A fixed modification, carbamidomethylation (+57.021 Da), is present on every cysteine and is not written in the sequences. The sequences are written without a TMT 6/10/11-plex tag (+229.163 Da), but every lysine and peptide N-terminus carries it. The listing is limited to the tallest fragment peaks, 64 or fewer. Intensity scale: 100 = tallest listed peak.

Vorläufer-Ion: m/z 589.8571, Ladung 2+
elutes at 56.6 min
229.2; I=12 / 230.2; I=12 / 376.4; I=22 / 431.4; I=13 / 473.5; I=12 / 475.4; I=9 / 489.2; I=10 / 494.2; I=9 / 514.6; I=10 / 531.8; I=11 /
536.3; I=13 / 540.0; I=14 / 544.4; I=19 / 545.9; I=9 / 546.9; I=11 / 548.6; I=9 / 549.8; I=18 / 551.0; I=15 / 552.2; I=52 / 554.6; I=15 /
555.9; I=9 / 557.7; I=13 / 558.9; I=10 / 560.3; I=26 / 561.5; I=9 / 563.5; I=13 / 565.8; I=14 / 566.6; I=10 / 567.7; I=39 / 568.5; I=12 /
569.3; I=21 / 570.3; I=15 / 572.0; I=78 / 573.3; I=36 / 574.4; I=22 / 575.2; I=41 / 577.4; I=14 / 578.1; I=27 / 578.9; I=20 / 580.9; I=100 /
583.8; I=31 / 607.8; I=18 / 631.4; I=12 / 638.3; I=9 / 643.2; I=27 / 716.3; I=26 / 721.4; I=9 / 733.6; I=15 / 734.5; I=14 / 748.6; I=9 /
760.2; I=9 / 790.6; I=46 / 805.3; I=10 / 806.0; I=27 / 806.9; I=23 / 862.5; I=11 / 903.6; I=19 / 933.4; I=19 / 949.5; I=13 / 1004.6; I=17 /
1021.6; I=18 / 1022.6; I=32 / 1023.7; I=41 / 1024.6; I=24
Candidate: SNLVFLTR (0.99)
Modified residues: only the fixed ones
Molecular formula: C51[13C]4H92N13[15N]O14
Calculated monoisotopic mass: 1177.7022 Da
Precursor error: -2.2 ppm
Share of listed intensity explained: 19%
Backbone bonds with an ion: 7 of 7
From protein: Zinc finger protein 516 (Znf516, Q7TSH3)
Location: 798-805
Ions assigned: b(2) at 431.4; y(4) at 536.3; b(3) at 544.4; precursor-H2O²⁺ at 580.9; y(6) at 748.6; b(5) at 790.6; y(7) at 862.5; b(6) at 903.6; b(7) at 1004.6

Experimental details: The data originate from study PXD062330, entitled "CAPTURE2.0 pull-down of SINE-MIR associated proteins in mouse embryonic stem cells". Sample origin: Mus musculus. Sample details: strain: embryonic stem cells; material: cells; extract: CAPTURE2.0 biotin pull-down (biotinylated dCas9 with MIR-targeting sgRNAs). The protease here was trypsin. The spectra come from Orbitrap Eclipse, and fragmentation was by CID. Fragment tolerance: 0.5 m/z.